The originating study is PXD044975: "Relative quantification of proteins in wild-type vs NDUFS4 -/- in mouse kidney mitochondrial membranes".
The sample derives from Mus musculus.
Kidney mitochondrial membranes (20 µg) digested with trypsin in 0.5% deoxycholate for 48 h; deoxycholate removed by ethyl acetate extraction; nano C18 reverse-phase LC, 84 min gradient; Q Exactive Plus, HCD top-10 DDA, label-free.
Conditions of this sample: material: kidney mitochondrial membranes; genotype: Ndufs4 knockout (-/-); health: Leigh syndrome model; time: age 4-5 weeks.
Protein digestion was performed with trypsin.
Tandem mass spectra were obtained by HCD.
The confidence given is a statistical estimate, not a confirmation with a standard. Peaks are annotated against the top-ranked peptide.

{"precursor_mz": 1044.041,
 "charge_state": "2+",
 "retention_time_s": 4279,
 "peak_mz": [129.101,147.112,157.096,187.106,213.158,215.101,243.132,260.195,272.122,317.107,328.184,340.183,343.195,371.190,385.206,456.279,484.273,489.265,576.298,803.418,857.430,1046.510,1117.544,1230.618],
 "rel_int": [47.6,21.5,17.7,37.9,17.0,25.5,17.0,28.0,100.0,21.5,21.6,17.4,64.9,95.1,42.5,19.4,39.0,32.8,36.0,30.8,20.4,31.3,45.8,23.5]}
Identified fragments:
m/z 147.112: y1
m/z 260.195: y2
m/z 489.265: y4
m/z 576.298: y5
m/z 803.418: y7
m/z 1046.510: y9
m/z 1117.544: y10
m/z 1230.618: y11
m/z 157.096: b2
m/z 272.122: b3
m/z 371.190: b4
m/z 484.273: b5
m/z 857.430: b8
m/z 129.101: a2
m/z 343.195: a4
m/z 456.279: a5
m/z 187.106: int(VD-CO)
m/z 213.158: int(VI)
m/z 215.101: int(VD)
m/z 243.132: int(IE)
m/z 317.107: int(SND)
m/z 328.184: int(DVI)
Candidate: GVDVIIEMLANENLSNDLK
How sure: 99%
Modified residues: none; Formula: C89H151N23O32S; Calculated mass: 2086.0616 Da; Matched intensity: 93%; Bond coverage: 12 of 18